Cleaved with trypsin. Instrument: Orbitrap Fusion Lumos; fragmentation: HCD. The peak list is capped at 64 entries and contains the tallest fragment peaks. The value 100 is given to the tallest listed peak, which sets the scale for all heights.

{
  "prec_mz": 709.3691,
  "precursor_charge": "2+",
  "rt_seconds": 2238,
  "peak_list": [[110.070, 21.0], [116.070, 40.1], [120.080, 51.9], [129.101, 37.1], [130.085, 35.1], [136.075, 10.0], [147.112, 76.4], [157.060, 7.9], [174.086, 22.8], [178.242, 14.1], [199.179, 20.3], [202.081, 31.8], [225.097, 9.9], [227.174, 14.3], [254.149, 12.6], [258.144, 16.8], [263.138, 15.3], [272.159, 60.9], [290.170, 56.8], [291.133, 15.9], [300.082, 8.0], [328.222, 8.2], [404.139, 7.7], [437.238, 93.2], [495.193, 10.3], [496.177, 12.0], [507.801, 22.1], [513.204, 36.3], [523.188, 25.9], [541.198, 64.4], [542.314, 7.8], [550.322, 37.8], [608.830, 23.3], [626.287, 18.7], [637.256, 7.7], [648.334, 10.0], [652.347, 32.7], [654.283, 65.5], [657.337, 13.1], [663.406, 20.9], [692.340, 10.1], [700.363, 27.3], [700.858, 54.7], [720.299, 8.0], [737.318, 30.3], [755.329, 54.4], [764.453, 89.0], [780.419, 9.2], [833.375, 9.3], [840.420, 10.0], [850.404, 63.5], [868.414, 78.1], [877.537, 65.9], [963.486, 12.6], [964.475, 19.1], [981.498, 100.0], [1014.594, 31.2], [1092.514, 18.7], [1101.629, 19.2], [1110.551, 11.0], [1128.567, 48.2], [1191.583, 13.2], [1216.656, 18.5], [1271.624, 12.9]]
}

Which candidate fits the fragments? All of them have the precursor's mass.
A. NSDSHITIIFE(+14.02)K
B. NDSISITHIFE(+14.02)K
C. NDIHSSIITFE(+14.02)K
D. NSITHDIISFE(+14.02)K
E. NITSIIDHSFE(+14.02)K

Candidate A.

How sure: very likely
Identified fragments: 110.070 is immonium H, 120.080 is immonium F, 129.101 is y1-18, 130.085 is y1-17, 147.112 is y1, 174.086 is a2, 199.179 is internal II-28, 202.081 is b2, 225.097 is internal SH, 227.174 is internal II, 263.138 is internal FE(+14.02)-28, 272.159 is y2-18, 290.170 is y2, 291.133 is internal FE(+14.02), 300.082 is b3-17, 328.222 is internal ITI, 404.139 is b4, 437.238 is y3, 507.801 is y8(2+), 513.204 is a5, 523.188 is b5-18, 541.198 is b5, 542.314 is y9-18(2+), 550.322 is y4, 608.830 is y10(2+), 626.287 is a6, 637.256 is b6-17, 652.347 is y11(2+), 654.283 is b6, 663.406 is y5, 700.363 is parent-18(2+), 700.858 is parent-17(2+), 737.318 is b7-18, 755.329 is b7, 764.453 is y6, 840.420 is a8, 850.404 is b8-18, 868.414 is b8, 877.537 is y7, 963.486 is b9-18, 964.475 is b9-17, 981.498 is b9, 1014.594 is y8, 1101.629 is y9, 1110.551 is b10-18, 1128.567 is b10, 1216.656 is y10, 1271.624 is b11